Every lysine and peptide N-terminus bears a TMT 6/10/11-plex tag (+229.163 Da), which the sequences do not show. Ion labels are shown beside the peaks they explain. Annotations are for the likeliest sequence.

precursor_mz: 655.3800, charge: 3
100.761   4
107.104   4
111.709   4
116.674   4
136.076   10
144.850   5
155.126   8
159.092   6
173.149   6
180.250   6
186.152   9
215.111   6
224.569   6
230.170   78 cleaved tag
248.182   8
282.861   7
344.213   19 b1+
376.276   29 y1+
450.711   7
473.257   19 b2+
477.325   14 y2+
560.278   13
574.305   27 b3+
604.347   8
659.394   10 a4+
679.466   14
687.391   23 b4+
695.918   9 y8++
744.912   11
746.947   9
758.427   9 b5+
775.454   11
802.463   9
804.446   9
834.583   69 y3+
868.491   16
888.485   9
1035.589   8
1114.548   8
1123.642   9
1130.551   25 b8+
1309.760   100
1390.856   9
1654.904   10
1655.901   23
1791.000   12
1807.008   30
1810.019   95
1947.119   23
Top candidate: NETIAQEDKTK
Probability: 99%
Calculated monoisotopic mass: 1963.1195 Da; Backbone bonds with an ion: 8 of 10; Measured neutral mass: 1963.118 Da; Residues whose order the peaks leave open: Q6-D8

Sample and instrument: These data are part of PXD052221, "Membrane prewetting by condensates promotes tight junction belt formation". The sample is from Canis lupus familiaris. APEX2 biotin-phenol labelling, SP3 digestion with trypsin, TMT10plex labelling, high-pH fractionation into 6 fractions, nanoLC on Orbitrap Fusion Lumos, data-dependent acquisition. Experimental condition: strain: MDCK-II. Protease for the digest: trypsin. MS/MS acquired on Orbitrap Fusion Lumos.